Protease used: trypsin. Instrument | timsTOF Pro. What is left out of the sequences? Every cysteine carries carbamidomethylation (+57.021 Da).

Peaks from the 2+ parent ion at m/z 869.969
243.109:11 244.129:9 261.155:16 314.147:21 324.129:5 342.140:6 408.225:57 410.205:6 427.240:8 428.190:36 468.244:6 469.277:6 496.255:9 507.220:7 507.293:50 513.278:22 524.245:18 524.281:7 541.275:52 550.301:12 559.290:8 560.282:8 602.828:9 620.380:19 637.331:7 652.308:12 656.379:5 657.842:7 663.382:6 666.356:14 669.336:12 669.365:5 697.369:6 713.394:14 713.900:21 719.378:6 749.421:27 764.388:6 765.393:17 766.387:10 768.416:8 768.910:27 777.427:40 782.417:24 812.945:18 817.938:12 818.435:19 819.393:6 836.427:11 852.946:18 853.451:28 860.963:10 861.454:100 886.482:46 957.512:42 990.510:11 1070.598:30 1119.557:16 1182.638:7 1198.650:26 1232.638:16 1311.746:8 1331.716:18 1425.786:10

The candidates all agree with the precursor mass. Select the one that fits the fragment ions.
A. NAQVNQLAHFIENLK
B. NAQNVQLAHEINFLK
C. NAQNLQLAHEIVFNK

Option C.

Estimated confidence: 99%
Fragment matches:
261.155	y2
408.225	y3
507.293	y4
620.380	y5
749.421	y6
886.482	y7
957.512	y8
1070.598	y9
1198.650	y10
1311.746	y11
656.379	y11(2+)
1425.786	y12
713.394	y12(2+)
777.427	y13(2+)
812.945	y14(2+)
314.147	b3
428.190	b4
541.275	b5
669.336	b6
782.417	b7
853.451	b8
990.510	b9
1119.557	b10
560.282	b10(2+)
1232.638	b11
1331.716	b12
666.356	b12(2+)
244.129	y2-NH3
768.416	y13-H2O(2+)
768.910	y13-NH3(2+)
524.245	b5-NH3
652.308	b6-NH3
765.393	b7-NH3
836.427	b8-NH3
657.842	b12-NH3(2+)
513.278	a5
860.963	prec-H2O(2+)
861.454	prec-NH3(2+)
243.109	internal QN
469.277	internal NLQL
713.900	y12(2+) isotope